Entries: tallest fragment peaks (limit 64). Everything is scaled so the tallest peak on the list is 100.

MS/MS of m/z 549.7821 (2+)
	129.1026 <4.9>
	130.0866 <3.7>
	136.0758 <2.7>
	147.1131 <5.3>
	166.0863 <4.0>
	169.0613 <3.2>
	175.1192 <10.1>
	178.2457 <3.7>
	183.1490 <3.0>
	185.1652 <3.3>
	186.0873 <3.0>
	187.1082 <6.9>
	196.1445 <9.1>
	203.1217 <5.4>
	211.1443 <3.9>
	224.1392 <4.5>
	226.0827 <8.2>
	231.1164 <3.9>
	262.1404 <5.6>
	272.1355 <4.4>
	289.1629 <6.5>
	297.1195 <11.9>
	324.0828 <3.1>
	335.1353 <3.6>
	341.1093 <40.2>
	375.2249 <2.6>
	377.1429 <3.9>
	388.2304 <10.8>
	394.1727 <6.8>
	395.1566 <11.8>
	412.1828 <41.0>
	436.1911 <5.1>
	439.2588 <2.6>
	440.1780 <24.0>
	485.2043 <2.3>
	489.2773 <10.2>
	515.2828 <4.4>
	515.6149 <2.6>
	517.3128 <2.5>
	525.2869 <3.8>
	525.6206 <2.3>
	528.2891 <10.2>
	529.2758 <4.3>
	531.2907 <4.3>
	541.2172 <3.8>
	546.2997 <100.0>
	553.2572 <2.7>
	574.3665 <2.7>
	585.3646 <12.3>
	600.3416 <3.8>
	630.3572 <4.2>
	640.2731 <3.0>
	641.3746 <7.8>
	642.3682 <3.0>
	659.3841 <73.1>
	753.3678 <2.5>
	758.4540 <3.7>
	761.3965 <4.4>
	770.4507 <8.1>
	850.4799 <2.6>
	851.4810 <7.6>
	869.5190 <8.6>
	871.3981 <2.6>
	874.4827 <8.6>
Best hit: (-17.03)-QNDVLGTVNR (99%)
Theoretical neutral mass: 1097.5465 Da; Explained intensity: 62%
Identified fragments:
| m/z | ion |
|---|---|
| 175.1192 | y1 |
| 226.0827 | b2 |
| 272.1355 | y2-17 |
| 289.1629 | y2 |
| 324.0828 | b3-17 |
| 341.1093 | b3 |
| 388.2304 | y3 |
| 412.1828 | a4 |
| 440.1780 | b4 |
| 489.2773 | y4 |
| 528.2891 | y5-18 |
| 529.2758 | y5-17 |
| 546.2997 | y5 |
| 553.2572 | b5 |
| 641.3746 | y6-18 |
| 659.3841 | y6 |
| 758.4540 | y7 |

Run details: organism=Moorella thermoacetica ATCC 39073. Digestion: trypsin. Instrument: Orbitrap Fusion Lumos (fragmentation by HCD).